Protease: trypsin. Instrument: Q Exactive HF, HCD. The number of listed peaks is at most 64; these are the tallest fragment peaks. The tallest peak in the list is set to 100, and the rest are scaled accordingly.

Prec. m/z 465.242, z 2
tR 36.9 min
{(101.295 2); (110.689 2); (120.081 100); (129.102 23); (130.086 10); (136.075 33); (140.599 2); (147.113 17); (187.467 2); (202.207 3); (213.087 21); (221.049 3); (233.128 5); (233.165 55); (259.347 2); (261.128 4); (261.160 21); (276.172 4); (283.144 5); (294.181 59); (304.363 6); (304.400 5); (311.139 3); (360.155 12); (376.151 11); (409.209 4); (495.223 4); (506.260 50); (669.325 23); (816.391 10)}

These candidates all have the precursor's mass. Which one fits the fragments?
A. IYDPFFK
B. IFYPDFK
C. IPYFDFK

It's B: IFYPDFK.

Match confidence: confident, 99%
Matched peaks: Imm-F at 120.081; y1-H2O at 129.102; y1-NH3 at 130.086; Imm-Y at 136.075; y1 at 147.113; internal PD at 213.087; a2 at 233.165; b2 at 261.160; y2-H2O at 276.172; internal FY-CO at 283.144; y2 at 294.181; internal FY at 311.139; internal PDF at 360.155; internal YPD at 376.151; y3 at 409.209; y4 at 506.260; y5 at 669.325; y6 at 816.391